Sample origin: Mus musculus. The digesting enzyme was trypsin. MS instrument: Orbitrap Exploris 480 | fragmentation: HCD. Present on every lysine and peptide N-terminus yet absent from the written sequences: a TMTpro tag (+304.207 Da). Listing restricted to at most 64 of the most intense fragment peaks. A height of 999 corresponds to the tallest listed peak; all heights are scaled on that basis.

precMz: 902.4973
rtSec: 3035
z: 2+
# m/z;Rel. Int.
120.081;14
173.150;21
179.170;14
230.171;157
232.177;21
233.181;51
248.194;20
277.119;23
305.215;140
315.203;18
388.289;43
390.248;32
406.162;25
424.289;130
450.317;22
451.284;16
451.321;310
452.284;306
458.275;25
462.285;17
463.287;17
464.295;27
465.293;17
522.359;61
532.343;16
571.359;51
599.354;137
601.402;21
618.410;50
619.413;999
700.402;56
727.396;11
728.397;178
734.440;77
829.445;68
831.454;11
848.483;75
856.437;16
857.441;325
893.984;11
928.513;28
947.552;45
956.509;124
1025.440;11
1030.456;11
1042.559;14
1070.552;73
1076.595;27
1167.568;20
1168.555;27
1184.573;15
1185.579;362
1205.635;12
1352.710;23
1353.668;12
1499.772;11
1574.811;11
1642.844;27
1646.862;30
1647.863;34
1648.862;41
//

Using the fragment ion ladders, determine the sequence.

The precursor's neutral mass is 1802.980 Da, given m/z 902.4973 and charge 2+.

From the C-terminus, the y series, with water plus one proton (19.018) as its origin:
y1 451.321: +432.303 = K(+304.21)
y2 522.359: +71.038 = A
y3 619.413: +97.054 = P
y4 734.440: +115.027 = D
y5 848.483: +114.043 = N
y6 947.552: +99.069 = V
y7 1076.595: +129.043 = E
y8 1205.635: +129.040 = E
y9 1352.710: +147.075 = F
What remains between the final y ion and the whole peptide (MH+)? 451.28 = F with the terminal +304.21

b series, read from the N-terminus, beginning at a proton (1.007):
b1 452.284: +451.277 = F with the terminal +304.21
b2 599.354: +147.070 = F
b3 728.397: +129.043 = E
b4 857.441: +129.044 = E
b5 956.509: +99.068 = V
b6 1070.552: +114.043 = N
b7 1185.579: +115.027 = D
b9 1353.668: +168.089 = a gap that fits A + P (order open)
(MH+ - H2O) less the final b ion: 432.31 = K(+304.21)

Peptide: FFEEVNDPAK | calculated mass: 1802.970 Da.

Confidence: almost certain, 99%
Identified fragments:
451.32  y1
522.36  y2
619.41  y3
734.44  y4
848.48  y5
947.55  y6
1076.60  y7
1205.64  y8
1352.71  y9
452.28  b1
599.35  b2
728.40  b3
857.44  b4
956.51  b5
1070.55  b6
1185.58  b7
1353.67  b9
601.40  y3-H2O
831.45  y5-NH3
1167.57  b7-H2O
1168.56  b7-NH3
424.29  a1
571.36  a2
700.40  a3
829.45  a4
928.51  a5
1042.56  a6
893.98  prec-NH3²⁺
277.12  int. FE
406.16  int. FEE
120.08  imm F
305.22  intact tag